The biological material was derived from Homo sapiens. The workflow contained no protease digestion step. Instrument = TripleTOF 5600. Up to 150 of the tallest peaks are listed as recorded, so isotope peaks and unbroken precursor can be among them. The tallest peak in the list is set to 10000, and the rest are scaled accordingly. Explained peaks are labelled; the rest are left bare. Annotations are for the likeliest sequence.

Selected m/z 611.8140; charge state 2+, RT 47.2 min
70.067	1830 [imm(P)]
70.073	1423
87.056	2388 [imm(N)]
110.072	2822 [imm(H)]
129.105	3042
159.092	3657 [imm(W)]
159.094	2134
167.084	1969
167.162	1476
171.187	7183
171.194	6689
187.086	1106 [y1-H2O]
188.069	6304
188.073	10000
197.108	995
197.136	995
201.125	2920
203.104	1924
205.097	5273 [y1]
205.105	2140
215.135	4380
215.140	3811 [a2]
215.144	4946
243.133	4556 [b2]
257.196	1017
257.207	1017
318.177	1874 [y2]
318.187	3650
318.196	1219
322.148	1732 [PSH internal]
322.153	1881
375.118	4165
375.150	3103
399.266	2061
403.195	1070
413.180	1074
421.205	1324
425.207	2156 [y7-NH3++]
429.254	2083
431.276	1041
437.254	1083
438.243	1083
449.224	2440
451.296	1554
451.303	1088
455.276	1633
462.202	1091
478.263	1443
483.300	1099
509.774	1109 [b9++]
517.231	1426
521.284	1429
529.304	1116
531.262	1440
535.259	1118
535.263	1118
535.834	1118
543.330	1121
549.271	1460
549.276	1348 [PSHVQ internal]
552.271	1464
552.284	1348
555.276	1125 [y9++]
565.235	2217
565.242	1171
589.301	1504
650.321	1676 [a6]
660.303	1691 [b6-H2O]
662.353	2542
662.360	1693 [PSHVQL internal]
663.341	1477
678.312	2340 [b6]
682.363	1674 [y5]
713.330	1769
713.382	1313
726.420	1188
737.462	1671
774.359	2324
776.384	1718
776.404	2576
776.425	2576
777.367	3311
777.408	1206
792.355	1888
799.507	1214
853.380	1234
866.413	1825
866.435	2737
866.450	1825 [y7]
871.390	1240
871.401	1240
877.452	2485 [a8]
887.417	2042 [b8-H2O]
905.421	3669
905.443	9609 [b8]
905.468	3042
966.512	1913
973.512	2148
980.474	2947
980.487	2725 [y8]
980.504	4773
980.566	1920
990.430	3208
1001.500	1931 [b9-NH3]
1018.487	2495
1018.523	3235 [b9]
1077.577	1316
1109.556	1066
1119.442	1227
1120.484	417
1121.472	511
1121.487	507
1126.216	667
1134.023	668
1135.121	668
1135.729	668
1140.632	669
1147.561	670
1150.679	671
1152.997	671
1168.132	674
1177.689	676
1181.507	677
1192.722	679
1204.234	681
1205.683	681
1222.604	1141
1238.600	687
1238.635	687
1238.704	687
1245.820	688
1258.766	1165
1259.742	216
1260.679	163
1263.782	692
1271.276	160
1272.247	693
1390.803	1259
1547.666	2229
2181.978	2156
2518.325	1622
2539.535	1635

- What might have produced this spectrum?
  LENPSHVQLW - 99%

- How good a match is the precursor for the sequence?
  Theory gives m/z 611.8144; the error is then -0.6 ppm.